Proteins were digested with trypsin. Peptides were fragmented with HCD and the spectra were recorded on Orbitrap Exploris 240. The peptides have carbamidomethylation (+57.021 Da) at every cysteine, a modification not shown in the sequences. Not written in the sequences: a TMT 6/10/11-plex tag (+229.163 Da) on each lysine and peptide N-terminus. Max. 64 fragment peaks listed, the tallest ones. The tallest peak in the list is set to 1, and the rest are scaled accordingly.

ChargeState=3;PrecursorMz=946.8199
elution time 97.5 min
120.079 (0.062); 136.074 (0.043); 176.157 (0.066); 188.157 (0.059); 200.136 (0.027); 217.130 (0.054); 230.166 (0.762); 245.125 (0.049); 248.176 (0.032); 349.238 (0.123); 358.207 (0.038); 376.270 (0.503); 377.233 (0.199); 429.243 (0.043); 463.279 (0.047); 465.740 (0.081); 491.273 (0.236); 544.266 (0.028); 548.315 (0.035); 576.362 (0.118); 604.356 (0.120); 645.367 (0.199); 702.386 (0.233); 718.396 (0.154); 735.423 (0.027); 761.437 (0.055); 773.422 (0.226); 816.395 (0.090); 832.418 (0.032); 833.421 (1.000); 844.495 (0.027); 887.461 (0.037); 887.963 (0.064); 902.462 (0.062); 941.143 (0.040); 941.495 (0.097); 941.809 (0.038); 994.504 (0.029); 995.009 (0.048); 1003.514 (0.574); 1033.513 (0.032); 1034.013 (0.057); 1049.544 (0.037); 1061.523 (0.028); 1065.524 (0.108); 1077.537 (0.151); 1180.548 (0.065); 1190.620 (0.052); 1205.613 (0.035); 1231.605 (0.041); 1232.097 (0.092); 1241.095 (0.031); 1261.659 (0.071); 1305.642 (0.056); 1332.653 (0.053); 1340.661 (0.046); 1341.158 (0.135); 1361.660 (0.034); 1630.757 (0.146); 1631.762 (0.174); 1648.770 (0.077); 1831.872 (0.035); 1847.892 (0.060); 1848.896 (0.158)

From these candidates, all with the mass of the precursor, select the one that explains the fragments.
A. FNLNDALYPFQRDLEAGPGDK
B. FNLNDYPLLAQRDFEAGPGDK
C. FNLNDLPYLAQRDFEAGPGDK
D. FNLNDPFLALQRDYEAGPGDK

FNLNDPFLALQRDYEAGPGDK, candidate D. Tally of matched b and y ions: 15 for A, 16 for B, 16 for C and 21 for D.

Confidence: 99%
Peak assignments:
| m/z | ion |
|---|---|
| 376.270 | y1 |
| 548.315 | y3 |
| 645.367 | y4 |
| 702.386 | y5 |
| 773.422 | y6 |
| 902.462 | y7 |
| 1065.524 | y8 |
| 1180.548 | y9 |
| 1003.514 | y16(2+) |
| 1231.605 | y20(2+) |
| 377.233 | b1 |
| 491.273 | b2 |
| 604.356 | b3 |
| 718.396 | b4 |
| 833.421 | b5 |
| 1077.537 | b7 |
| 1190.620 | b8 |
| 1261.659 | b9 |
| 887.461 | b13(2+) |
| 1033.513 | b15(2+) |
| 1232.097 | b20(2+) |
| 994.504 | y16-18(2+) |
| 995.009 | y16-17(2+) |
| 816.395 | b5-17 |
| 349.238 | a1 |
| 463.279 | a2 |
| 576.362 | a3 |
| 1049.544 | a7 |
| 941.143 | precursor-17(3+) |
| 217.130 | internal PF-28 |
| 245.125 | internal PF |
| 358.207 | internal PFL |
| 429.243 | internal PFLA |
| 120.079 | imm(F) |
| 136.074 | imm(Y) |
| 230.166 | cleaved tag |
| 887.963 | b13(2+) isotope |
| 1034.013 | b15(2+) isotope |